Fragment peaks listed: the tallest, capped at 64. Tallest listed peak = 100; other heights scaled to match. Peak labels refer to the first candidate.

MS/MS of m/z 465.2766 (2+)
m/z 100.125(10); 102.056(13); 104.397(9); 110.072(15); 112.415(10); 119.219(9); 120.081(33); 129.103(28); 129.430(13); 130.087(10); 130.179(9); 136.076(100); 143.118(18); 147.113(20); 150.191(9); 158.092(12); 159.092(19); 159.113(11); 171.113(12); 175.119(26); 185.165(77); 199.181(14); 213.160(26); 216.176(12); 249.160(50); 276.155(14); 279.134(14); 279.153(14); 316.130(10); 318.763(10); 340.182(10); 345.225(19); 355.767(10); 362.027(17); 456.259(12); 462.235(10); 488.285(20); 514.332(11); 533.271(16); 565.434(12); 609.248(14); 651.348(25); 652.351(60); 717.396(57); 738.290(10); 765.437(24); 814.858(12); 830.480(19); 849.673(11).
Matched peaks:
102.056 Imm-E
129.103 y1-18
130.087 y1-17
147.113 y1
159.092 Imm-W
185.165 a2
213.160 b2
276.155 y2
462.235 y3
533.271 y4
717.396 y6
765.437 b7-18
830.480 y7
Top hit: VLALAWEK
Estimated confidence: 99%
PTMs: none
Molecular formula: C45H72N10O11
Monoisotopic mass: 928.5382 Da
Share of listed intensity explained: 33%
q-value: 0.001
Protein's organism: Mycobacterium tuberculosis
Precursor neutral mass: 928.539 Da

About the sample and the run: The study covers Homo sapiens and Mycobacterium tuberculosis H37Rv. Sample conditions: material: exhaled breath condensate; extract: total protein, trypsin digest. The digestion used trypsin. Data were collected on Q Exactive HF-X.